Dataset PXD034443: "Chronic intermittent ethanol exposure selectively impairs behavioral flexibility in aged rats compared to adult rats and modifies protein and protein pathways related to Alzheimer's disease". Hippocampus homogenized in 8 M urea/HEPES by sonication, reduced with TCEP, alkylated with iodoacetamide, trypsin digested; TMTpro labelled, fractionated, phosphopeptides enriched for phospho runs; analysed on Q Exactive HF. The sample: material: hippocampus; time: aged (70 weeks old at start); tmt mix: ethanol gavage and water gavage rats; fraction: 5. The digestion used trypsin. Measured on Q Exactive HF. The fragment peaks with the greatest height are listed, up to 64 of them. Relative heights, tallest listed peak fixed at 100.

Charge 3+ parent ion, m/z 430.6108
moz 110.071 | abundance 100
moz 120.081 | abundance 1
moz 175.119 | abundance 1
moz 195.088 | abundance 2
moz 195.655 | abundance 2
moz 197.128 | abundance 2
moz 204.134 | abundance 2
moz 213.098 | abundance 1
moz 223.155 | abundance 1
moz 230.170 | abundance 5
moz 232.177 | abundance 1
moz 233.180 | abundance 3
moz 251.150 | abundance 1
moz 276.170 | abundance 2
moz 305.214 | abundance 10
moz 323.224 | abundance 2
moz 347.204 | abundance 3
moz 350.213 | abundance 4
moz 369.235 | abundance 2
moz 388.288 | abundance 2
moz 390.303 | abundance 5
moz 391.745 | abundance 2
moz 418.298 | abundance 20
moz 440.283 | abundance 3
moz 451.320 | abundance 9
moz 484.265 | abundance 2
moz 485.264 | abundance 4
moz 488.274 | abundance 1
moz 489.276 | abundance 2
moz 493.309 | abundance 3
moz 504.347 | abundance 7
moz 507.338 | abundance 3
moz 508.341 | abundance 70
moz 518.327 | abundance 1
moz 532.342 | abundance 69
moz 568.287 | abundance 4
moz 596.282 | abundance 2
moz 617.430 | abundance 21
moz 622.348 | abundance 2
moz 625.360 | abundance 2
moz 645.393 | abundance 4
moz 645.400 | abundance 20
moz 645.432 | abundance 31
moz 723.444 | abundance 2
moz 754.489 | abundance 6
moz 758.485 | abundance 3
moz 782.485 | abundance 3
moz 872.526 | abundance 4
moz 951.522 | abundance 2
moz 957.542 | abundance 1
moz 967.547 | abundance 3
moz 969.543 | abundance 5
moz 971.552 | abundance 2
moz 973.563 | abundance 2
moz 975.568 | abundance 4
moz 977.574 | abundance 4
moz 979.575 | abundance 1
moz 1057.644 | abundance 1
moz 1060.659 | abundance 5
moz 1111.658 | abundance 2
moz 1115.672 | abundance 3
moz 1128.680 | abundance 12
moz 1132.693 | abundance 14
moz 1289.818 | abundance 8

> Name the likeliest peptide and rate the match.
* [+304.2071]-VGALHGK[+304.2071] (prob. 85%)

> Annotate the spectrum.
451.320  y1 +K[+304.2071]
508.341  y2 +G
645.400  y3 +H
758.485  y4 +L
532.342  b3 +[+304.2071]-VGA
645.432  b4 +L
782.485  b5 +H
391.745  b5++
504.347  a3
617.430  a4
754.489  a5
1289.818  p
195.088  int HG
223.155  int LH-CO
251.150  int LH
110.071  imm(H)
305.214  intact tag

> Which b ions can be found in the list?
b3, b4 and b5.

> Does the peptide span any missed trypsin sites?
The peptide contains none.

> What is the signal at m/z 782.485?
The signal at m/z 782.485 is annotated b5: the first 5 residues (VGALH), charge 1+.